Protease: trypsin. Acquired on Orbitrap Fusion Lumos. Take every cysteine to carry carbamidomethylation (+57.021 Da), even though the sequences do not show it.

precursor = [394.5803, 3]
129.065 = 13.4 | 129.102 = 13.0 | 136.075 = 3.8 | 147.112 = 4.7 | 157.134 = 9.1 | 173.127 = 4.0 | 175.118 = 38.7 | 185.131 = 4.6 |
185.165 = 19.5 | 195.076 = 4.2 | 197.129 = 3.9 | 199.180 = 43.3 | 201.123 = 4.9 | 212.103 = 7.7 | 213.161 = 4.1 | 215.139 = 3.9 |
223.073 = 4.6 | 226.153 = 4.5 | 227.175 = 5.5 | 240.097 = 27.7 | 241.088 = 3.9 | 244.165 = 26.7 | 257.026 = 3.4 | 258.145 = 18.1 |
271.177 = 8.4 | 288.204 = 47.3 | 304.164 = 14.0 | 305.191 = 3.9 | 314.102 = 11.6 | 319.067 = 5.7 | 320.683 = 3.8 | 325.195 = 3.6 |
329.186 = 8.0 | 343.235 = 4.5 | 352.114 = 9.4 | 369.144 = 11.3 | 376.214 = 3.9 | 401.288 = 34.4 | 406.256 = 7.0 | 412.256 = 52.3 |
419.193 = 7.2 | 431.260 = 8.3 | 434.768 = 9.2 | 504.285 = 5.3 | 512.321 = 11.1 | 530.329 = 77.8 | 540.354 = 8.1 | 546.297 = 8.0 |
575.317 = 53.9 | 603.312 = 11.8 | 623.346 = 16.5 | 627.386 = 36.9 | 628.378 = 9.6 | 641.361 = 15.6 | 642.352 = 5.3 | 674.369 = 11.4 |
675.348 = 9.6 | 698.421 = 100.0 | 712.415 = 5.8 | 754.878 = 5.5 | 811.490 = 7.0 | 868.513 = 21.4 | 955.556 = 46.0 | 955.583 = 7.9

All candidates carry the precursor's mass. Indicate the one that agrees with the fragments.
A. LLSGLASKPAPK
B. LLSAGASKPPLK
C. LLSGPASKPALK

LLSGLASKPAPK, listed as A. Series b and y, matched ions: 12 for A, 5 for B and 7 for C.

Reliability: confident
Interpreted peaks: 147.112 y1; 244.165 y2; 412.256 y4; 540.354 y5; 627.386 y6; 698.421 y7; 811.490 y8; 406.256 y8^2; 868.513 y9; 434.768 y9^2; 955.556 y10; 227.175 b2; 129.102 y1-H2O; 226.153 y2-H2O; 305.191 y6-H2O^2; 199.180 a2; 258.145 internal LSG